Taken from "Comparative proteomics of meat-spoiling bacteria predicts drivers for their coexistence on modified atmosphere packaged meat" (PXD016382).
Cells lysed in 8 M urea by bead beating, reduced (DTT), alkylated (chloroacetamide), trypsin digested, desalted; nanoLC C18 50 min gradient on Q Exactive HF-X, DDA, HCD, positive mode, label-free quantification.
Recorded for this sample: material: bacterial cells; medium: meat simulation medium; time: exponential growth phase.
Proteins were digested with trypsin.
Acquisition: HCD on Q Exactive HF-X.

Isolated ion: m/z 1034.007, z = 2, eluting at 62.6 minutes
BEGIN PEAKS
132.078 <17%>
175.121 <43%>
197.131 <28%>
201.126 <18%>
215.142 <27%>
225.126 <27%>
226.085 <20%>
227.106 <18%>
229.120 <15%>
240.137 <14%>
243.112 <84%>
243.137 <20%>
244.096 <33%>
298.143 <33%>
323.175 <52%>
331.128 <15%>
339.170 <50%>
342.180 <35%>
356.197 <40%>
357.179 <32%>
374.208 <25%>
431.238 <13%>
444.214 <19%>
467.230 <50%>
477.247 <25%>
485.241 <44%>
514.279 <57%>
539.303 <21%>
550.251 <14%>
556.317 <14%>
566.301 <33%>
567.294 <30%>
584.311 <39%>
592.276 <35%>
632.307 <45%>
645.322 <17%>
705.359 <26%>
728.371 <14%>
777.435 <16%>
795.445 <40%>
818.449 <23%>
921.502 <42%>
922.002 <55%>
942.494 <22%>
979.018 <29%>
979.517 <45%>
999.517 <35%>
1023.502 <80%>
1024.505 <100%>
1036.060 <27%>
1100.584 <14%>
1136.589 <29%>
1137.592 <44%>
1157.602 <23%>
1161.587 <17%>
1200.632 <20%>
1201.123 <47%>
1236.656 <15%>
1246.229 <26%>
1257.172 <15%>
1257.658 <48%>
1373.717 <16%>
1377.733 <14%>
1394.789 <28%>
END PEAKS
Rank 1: DAGLSFSDIDEVILN[+0.9840]GGSTR - high, 90%
Calculated mass: 2065.9804 Da | Share of listed intensity explained: 18% | Bond coverage: 9 of 19 | Neutral mass: 2065.999 Da | Order not shown by the fragments: D1-G3, F6-I9, D10-V12, G16-T19
Fragment ions:
* 175.12 = y1
* 226.09 = b3-H2O
* 244.10 = b3
* 339.17 = b4-H2O
* 357.18 = b4
* 444.21 = b5
* 477.25 = y5
* 592.28 = y6
* 705.36 = y7
* 818.45 = y8
* 1161.59 = y11
* 1257.66 = y12-NH3